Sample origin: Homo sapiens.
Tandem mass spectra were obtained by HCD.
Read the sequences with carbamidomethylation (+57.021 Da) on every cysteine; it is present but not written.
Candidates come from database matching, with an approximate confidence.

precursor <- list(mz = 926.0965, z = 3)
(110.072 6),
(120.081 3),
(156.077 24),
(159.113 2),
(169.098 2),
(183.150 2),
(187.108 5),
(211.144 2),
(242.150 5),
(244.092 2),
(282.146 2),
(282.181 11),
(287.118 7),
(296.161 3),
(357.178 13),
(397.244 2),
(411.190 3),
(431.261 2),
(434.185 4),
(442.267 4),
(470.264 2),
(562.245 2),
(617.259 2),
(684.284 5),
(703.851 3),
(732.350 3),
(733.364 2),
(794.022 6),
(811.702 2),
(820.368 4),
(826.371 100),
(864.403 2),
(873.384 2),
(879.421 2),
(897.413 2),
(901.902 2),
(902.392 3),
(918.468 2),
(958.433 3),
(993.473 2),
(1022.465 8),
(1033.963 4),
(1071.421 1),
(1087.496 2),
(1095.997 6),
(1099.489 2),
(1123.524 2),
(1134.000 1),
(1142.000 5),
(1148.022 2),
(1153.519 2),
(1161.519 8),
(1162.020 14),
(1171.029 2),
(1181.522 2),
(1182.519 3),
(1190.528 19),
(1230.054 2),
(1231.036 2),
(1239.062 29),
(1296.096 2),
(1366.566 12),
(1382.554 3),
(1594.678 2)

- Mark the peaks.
  immonium H 110.072; immonium F 120.081; y1 156.077; a2 159.113; b2-H2O 169.098; b2 187.108; int PPS 282.146; b3-H2O 282.181; y2 287.118; b4 397.244; int PPSE 411.190; y3 434.185; y4 562.245; y11²⁺ 703.851; y6 732.350; y21³⁺ 826.371; y7 879.421; y14²⁺ 897.413; y17²⁺ 1033.963; y19²⁺ 1142.000; y20-H2O²⁺ 1181.522; y20²⁺ 1190.528; y21-H2O²⁺ 1230.054; y21²⁺ 1239.062

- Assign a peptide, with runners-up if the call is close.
  * VSLPPSEGTDEEEERELFGLQFMH: high, 99%